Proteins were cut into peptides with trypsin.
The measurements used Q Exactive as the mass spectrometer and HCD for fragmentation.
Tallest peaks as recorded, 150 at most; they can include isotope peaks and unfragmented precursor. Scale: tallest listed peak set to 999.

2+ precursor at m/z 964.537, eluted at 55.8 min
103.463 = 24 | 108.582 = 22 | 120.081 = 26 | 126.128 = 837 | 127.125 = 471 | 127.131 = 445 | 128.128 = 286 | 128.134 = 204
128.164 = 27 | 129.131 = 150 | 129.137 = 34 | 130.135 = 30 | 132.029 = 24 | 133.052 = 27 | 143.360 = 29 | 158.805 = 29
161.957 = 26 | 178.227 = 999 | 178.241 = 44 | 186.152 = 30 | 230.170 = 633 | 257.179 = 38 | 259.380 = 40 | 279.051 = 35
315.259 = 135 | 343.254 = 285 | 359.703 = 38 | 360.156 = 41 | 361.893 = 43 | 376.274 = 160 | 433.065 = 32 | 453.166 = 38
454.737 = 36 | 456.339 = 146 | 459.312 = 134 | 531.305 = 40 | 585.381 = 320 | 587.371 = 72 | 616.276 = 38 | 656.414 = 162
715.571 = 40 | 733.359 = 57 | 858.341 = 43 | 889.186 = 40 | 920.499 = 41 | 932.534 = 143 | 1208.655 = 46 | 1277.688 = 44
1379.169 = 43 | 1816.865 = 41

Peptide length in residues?
A total of 12 residues.

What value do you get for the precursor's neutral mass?
1927.059 Da, from (m/z − 1.00728) × 2.

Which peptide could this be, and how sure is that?
[+229.1629]-ILEAPDFYVQM[+15.9949]K[+229.1629] (prob. 0.98)

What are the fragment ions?
120.081: imm(F)
126.128: reporter ion
127.125: reporter ion
127.131: reporter ion
128.128: reporter ion
128.134: reporter ion
129.131: reporter ion
129.137: reporter ion
130.135: reporter ion
230.170: whole tag
315.259: a1
343.254: b1
360.156: PDF internal
376.274: y1
456.339: b2
459.312: y2-CH4SO
585.381: b3
587.371: y3-CH4SO
656.414: b4
932.534: prec-CH4SO(2+)
1208.655: y8-CH4SO
1277.688: b9

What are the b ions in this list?
b1, b2, b3, b4 and b9.